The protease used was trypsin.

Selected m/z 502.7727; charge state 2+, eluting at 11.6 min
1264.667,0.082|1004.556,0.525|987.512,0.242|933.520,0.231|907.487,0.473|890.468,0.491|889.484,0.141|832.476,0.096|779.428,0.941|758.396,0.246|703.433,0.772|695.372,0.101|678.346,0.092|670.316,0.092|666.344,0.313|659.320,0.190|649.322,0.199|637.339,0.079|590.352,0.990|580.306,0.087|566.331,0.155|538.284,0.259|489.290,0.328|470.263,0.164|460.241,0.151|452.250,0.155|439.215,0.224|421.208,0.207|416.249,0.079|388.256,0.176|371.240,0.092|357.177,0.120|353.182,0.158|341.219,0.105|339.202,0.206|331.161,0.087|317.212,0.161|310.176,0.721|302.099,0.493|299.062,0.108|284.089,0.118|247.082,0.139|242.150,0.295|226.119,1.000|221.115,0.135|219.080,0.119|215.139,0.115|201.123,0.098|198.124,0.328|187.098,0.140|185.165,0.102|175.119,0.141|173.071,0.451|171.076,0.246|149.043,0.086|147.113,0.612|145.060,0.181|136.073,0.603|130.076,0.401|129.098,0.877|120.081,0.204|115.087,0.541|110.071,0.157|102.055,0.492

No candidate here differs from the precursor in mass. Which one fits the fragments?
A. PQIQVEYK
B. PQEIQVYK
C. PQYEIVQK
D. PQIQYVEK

(A)

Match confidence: 99%
Assigned peaks: 147.113 [y_1+] | 310.176 [y_2+] | 439.215 [y_3+] | 538.284 [y_4+] | 666.344 [y_5+] | 779.428 [y_6+] | 907.487 [y_7+] | 226.119 [b_2+] | 339.202 [b_3+] | 566.331 [b_5+] | 695.372 [b_6+] | 421.208 [y_3-H2O+] | 649.322 [y_5-NH3+] | 889.484 [y_7-H2O+] | 890.468 [y_7-NH3+] | 678.346 [b_6-NH3+] | 198.124 [a_2+] | 341.219 [int(IQV)] | 357.177 [int(QVE)] | 470.263 [int(IQVE)] | 102.055 [Imm-E] | 136.073 [Imm-Y]